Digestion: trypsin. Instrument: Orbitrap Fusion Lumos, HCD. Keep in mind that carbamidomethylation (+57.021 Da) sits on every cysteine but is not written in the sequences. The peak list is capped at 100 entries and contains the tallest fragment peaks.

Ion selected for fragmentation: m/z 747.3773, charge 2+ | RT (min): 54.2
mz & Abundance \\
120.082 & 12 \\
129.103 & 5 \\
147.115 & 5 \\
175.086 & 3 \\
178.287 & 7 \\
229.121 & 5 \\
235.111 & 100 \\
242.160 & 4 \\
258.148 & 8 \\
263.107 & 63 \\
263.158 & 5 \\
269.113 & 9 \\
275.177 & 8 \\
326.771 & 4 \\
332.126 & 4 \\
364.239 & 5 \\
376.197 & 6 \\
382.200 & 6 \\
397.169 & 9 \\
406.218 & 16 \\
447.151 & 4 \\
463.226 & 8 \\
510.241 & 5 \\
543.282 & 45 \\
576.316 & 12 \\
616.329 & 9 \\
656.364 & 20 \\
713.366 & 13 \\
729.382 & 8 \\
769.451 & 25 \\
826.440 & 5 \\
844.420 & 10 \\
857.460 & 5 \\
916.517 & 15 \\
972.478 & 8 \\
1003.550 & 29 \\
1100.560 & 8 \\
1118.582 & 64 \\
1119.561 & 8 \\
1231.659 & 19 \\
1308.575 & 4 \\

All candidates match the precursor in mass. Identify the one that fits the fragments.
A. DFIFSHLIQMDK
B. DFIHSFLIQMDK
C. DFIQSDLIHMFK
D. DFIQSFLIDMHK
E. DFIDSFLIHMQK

DFIDSFLIHMQK, listed as E. b and y ions matched in the spectrum: 5 for A, 5 for B, 5 for C, 5 for D and 11 for E.

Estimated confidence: 0.99
Fragment matches: [(120.082, "imm(F)"), (129.103, "y(1)-18"), (147.115, "y(1)"), (229.121, "int(ID)"), (235.111, "a(2)"), (258.148, "y(2)-17"), (263.107, "b(2)"), (269.113, "int(HM)"), (275.177, "y(2)"), (364.239, "int(LIH)"), (376.197, "b(3)"), (397.169, "int(HMQ)"), (406.218, "y(3)"), (463.226, "int(FIDS)"), (543.282, "y(4)"), (616.329, "y(10)(2+)"), (656.364, "y(5)"), (769.451, "y(6)"), (916.517, "y(7)"), (1003.550, "y(8)"), (1100.560, "y(9)-18"), (1118.582, "y(9)"), (1231.659, "y(10)")]